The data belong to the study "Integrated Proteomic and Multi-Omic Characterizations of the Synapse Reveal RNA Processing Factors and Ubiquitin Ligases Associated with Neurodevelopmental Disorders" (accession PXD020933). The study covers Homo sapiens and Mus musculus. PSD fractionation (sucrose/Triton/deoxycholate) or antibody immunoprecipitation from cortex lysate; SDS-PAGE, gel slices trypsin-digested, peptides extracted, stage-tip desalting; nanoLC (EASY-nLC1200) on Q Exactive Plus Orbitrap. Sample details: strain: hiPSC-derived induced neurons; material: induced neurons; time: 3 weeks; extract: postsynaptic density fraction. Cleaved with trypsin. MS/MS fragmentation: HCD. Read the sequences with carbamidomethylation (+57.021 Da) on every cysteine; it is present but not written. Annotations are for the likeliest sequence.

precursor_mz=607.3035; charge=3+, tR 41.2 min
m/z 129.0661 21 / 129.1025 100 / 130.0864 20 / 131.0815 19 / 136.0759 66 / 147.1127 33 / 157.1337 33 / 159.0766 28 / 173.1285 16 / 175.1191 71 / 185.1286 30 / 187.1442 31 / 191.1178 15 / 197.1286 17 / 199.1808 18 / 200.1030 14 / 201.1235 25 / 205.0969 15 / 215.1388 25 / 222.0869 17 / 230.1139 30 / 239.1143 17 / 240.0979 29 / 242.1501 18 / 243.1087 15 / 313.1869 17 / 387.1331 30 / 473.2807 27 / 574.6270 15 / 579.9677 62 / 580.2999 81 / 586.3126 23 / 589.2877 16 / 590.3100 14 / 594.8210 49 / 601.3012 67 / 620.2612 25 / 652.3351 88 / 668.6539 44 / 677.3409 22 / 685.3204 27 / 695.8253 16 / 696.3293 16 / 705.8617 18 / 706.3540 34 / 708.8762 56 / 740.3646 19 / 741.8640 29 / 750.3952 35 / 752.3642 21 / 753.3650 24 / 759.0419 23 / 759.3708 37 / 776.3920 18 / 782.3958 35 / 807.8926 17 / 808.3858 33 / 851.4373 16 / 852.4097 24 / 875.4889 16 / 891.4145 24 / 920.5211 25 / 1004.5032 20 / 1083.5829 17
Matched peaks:
175.12	y1
473.28	y8(2+)
594.82	y10(2+)
652.34	y11(2+)
708.88	y12(2+)
782.40	y13(2+)
586.31	y10-17(2+)
750.40	y13-64(2+)
239.11	b2-18
240.10	b2-17
387.13	b3-17
696.33	b6-64
601.30	parent-18(3+)
Peptide call: QQM(+15.99)LDQDELLASTRR (very likely)
Mods: oxidation on M3; Molecular formula: C73H126N24O28S; Mass error: -0.4 ppm; Share of listed intensity explained: 29%; Bonds covered: 6 of 14; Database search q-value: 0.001
Further peaks fit a co-eluting peptide: IAQLEEQLDNETKER [z=3] - b2 185.13, b3 313.19, y6 776.39, y7 891.41, y8 1004.50